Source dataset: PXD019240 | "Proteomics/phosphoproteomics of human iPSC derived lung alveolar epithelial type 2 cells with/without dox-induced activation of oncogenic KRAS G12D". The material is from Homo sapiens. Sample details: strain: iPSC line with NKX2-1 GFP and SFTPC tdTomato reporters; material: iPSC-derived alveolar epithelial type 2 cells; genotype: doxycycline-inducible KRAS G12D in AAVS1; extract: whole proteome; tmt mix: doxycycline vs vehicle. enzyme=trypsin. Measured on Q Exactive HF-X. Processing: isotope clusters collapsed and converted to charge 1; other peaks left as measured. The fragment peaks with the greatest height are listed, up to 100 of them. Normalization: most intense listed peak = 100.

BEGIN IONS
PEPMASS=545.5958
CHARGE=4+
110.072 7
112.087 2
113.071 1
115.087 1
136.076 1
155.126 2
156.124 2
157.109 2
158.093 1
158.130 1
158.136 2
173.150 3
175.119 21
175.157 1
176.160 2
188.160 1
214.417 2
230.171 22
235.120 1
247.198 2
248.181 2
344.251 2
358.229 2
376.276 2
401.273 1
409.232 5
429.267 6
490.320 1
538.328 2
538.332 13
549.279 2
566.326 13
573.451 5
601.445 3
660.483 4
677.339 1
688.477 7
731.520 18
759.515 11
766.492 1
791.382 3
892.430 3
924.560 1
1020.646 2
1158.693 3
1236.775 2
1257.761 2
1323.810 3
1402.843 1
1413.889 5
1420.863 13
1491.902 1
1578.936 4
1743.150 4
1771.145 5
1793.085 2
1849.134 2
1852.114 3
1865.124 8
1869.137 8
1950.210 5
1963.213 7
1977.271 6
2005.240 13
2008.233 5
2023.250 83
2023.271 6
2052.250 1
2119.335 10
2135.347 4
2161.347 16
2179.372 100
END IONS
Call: [TMT6plex]-ALLTSTIPLSPPAK[TMT6plex]RR 80%
Measured neutral mass: 2178.354 Da
Interpreted peaks: 112.087 -> imm(R-NH3) | 157.109 -> y1-H2O | 158.093 -> y1-NH3 | 175.119 -> y1 | 230.171 -> cleaved tag | 688.477 -> y3 | 759.515 -> y4 | 1323.810 -> b11 | 1402.843 -> b12-H2O | 1420.863 -> b12 | 1491.902 -> b13 | 1849.134 -> b14 | 1977.271 -> a15 | 2005.240 -> b15 | 2179.372 -> p